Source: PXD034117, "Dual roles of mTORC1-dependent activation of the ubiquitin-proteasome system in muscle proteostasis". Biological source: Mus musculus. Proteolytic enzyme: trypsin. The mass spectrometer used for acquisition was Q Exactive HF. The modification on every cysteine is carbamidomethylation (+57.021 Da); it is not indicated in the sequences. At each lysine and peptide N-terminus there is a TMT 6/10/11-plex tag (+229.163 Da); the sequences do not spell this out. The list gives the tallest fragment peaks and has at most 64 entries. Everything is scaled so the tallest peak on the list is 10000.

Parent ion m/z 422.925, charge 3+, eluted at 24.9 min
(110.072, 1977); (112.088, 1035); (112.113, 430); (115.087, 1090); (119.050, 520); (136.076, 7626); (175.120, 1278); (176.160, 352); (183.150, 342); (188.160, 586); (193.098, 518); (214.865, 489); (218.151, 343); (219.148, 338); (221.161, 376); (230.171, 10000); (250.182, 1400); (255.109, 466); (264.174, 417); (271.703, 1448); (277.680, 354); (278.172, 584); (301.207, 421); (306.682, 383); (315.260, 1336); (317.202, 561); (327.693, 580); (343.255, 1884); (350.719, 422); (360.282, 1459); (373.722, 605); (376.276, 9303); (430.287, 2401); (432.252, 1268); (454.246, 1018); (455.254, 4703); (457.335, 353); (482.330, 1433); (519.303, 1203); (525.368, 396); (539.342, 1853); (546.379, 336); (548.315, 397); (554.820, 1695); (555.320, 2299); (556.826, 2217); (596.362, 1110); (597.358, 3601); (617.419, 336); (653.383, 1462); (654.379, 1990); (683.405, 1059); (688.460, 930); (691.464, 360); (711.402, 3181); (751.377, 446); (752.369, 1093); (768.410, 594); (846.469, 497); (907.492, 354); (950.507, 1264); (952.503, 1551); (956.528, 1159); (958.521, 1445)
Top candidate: LRDGGYK
ID confidence: almost certain, 99%
PTMs: only the fixed ones
Elemental formula: C51[13C]8H97N13[15N]2O15
Calculated mass: 1265.7498 Da
Backbone bonds with an ion: 6 of 6
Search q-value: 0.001
Organism: Mus musculus
Precursor neutral mass: 1265.753 Da
Labelled peaks:
ion	m/z
y_1	376.28
y_2	539.34
y_3	596.36
y_4	653.38
y_5	768.41
b_1	343.26
b_2++	250.18
y_5-NH3	751.38
y_6-NH3	907.49
y_6-NH3++	454.25
b_2-NH3	482.33
b_3-NH3	597.36
b_4-NH3	654.38
b_4-NH3++	327.69
b_5-NH3	711.40
a_1	315.26
R-NH3 immonium	112.09
Y immonium	136.08
whole tag	230.17